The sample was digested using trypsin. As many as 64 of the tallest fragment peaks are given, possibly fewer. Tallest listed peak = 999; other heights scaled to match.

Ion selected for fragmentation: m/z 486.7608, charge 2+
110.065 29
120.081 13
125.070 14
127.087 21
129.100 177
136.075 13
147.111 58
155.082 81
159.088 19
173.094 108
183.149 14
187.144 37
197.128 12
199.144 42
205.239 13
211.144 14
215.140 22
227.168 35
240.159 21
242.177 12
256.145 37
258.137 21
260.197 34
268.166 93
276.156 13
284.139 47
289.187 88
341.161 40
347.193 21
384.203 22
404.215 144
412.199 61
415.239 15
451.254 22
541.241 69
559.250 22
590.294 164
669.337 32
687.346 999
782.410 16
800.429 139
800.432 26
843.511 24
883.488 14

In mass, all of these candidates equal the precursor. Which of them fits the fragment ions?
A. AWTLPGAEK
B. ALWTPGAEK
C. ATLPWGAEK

Final answer: C, ATLPWGAEK. The number of matched b and y ions is 4 for A, 4 for B and 8 for C.

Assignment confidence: 0.99
Fragment assignments: 147.111 y1; 276.156 y2; 347.193 y3; 404.215 y4; 590.294 y5; 687.346 y6; 800.429 y7; 173.094 b2; 669.337 y6-H2O; 155.082 b2-H2O; 268.166 b3-H2O; 183.149 int(LP-CO); 187.144 int(TL-CO); 197.128 int(TL-H2O); 211.144 int(LP); 215.140 int(TL); 256.145 int(PW-CO); 284.139 int(PW); 341.161 int(PWG); 412.199 int(PWGA); 541.241 int(PWGAE)